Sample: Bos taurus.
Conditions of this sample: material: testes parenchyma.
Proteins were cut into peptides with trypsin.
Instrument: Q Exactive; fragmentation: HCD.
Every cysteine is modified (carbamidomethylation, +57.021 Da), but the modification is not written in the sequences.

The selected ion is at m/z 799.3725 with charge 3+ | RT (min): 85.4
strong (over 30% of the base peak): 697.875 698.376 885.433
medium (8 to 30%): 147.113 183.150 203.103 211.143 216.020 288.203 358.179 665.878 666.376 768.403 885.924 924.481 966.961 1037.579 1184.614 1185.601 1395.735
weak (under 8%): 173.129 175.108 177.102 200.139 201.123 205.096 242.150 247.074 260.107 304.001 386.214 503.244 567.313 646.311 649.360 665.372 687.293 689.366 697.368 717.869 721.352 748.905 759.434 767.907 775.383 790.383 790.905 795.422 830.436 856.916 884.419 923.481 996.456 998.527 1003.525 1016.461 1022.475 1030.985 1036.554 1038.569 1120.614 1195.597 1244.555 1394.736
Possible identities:
1. GFMQYGYDGRDYLALNEDLR (confidence 50%)
2. GFMQYGYDGRDYIALNEDLR (confidence 50%)
Mass alone cannot separate the I and L versions.
Annotation, taking the likeliest candidate: 177.102 is a2 | 205.096 is b2 | 288.203 is y2 | 646.311 is y5 | 717.869 is y12 2+ | 775.383 is y13 2+ | 830.436 is y7 | 856.916 is y14 2+ | 885.433 is y15 2+ | 966.961 is y16 2+ | 1022.475 is y17-NH3 2+ | 1030.985 is y17 2+